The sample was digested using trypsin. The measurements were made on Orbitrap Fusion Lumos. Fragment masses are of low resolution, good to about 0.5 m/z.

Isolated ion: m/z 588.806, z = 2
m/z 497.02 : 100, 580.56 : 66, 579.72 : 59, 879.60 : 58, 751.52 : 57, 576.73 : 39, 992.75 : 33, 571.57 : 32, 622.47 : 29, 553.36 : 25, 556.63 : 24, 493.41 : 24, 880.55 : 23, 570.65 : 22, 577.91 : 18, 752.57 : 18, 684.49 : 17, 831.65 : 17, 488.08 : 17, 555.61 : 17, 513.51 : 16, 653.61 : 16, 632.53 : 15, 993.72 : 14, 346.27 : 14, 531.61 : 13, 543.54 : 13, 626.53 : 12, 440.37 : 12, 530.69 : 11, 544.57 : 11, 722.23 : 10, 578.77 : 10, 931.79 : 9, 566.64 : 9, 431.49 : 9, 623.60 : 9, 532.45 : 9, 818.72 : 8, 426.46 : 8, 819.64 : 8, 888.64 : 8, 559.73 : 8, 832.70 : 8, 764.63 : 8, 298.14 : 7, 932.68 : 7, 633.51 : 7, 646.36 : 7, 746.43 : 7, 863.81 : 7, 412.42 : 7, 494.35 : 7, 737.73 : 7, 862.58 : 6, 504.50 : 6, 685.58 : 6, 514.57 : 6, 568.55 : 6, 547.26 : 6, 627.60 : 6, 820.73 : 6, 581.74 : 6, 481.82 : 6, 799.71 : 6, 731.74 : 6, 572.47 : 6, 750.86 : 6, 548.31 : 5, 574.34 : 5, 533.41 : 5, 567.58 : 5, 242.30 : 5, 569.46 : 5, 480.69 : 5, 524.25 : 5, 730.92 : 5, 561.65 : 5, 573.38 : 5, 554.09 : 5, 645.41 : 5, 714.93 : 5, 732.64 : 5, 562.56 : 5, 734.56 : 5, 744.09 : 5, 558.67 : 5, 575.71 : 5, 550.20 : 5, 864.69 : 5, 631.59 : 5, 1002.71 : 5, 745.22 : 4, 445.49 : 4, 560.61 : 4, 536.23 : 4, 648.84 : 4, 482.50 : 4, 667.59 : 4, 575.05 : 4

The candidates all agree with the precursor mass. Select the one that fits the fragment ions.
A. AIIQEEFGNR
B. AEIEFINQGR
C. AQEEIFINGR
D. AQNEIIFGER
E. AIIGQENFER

Best fit: A

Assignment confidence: 99%
Ion assignments: 497.02 is y8²⁺, 579.72 is p-H2O²⁺, 879.60 is y7, 751.52 is y6, 992.75 is y8, 622.47 is y5, 553.36 is y9²⁺, 493.41 is y4, 880.55 is y7 M+1, 752.57 is y6 M+1, 684.49 is b6, 831.65 is b7, 555.61 is b5, 993.72 is y8 M+1, 346.27 is y3, 440.37 is y7²⁺, 623.60 is y5 M+1, 426.46 is b4, 888.64 is b8, 832.70 is b7 M+1, 494.35 is y4 M+1, 862.58 is y7-NH3, 685.58 is b6 M+1, 1002.71 is b9, 667.59 is b6-NH3